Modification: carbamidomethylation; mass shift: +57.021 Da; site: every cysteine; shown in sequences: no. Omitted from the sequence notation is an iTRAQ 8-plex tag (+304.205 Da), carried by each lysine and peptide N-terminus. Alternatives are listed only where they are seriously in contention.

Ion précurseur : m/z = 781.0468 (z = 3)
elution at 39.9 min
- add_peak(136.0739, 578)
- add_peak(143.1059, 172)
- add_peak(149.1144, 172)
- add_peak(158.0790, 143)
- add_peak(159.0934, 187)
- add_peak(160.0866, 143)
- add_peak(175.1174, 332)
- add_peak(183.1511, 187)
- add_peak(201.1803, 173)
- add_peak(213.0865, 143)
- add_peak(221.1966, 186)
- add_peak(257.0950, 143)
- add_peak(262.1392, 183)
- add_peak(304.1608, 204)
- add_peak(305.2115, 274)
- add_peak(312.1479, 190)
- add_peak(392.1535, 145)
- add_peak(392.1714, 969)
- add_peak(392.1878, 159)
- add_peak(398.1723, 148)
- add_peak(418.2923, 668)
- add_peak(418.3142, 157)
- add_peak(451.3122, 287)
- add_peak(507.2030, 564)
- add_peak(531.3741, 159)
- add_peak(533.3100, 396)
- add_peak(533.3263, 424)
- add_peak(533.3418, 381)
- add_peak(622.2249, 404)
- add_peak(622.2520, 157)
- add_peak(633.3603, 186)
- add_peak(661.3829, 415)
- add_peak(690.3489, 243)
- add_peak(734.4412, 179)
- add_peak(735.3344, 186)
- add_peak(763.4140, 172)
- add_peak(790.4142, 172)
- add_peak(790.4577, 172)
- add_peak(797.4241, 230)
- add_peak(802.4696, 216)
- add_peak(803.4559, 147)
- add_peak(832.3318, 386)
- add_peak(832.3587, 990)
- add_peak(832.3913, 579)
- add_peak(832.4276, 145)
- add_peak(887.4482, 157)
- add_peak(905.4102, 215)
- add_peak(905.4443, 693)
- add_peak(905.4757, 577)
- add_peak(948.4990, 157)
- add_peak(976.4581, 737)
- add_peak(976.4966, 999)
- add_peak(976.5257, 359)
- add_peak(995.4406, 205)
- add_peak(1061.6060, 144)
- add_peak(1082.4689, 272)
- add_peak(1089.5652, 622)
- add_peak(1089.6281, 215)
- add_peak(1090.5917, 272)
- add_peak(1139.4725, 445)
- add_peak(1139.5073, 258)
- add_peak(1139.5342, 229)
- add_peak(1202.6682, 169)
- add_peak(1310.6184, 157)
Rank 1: LDQEDALLGSYPIDDGCR, 0.99
Elemental formula: C92[13C]7H157N26[15N]O36S
Share of listed intensity explained: 48%
Bond coverage: 15 of 17
Source protein: Tubulin folding cofactor B (TBCB, A0ABI7ZX21)
Protein's organism: Felis catus
Measured neutral mass: 2340.119 Da
Labelled peaks: 976.4966 [b6] | 832.3587 [y7] | 392.1714 [y3] | 905.4443 [b5] | 418.2923 [b1] | 1089.5652 [b7] | 136.0739 [immonium Y] | 507.2030 [y4] | 1139.4725 [y10] | 533.3263 [b2] | 661.3829 [b3] | 622.2249 [y5] | 175.1174 [y1] | 305.2115 [cleaved tag] | 1082.4689 [y9] | 995.4406 [y8] | 790.4142 [b4] | 1202.6682 [b8] | 887.4482 [b5-H2O] | 948.4990 [a6]

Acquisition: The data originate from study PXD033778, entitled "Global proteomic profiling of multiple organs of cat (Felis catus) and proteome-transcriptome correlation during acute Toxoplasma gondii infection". The sample derives from Felis catus. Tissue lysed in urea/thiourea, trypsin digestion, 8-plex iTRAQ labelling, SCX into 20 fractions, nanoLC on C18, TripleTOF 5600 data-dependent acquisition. The sample: time: 7 days post-infection. Cleaved with trypsin. Acquired on TripleTOF 5600.